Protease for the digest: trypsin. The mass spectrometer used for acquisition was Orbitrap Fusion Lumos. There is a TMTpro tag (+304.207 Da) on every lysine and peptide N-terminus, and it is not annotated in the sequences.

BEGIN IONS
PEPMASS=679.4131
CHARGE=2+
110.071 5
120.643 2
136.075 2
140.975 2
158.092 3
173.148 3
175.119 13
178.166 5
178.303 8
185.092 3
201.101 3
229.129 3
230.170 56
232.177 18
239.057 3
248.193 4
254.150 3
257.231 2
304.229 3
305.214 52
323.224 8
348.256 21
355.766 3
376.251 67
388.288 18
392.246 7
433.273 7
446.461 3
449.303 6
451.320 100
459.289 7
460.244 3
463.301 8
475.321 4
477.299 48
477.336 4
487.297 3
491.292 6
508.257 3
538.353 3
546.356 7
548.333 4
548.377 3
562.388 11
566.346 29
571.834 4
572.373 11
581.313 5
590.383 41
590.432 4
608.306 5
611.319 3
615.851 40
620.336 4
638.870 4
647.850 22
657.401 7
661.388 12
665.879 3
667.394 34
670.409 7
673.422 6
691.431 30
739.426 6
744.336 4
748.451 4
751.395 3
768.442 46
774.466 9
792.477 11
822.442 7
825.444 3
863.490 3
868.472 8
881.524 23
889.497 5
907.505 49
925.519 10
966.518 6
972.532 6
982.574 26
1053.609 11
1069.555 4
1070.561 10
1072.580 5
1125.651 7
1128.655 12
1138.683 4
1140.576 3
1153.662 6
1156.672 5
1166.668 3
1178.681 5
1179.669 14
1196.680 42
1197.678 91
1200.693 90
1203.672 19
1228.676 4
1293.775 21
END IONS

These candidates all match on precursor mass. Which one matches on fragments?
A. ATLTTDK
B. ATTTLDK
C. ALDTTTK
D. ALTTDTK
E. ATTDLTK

Selected: A, ATLTTDK. Matched b and y ions: 12 for A, 8 for B, 4 for C, 8 for D and 6 for E.

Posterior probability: 99%
What each peak is: 451.320 y1 +K, 566.346 y2 +D, 667.394 y3 +T, 768.442 y4 +T, 881.524 y5 +L, 982.574 y6 +T, 376.251 b1 +A, 477.299 b2 +T, 590.383 b3 +L, 691.431 b4 +T, 792.477 b5 +T, 907.505 b6 +D, 548.333 y2-H2O, 459.289 b2-H2O, 572.373 b3-H2O, 673.422 b4-H2O, 774.466 b5-H2O, 889.497 b6-H2O, 348.256 a1, 449.303 a2, 562.388 a3, 670.409 parent-H2O(2+), 305.214 whole tag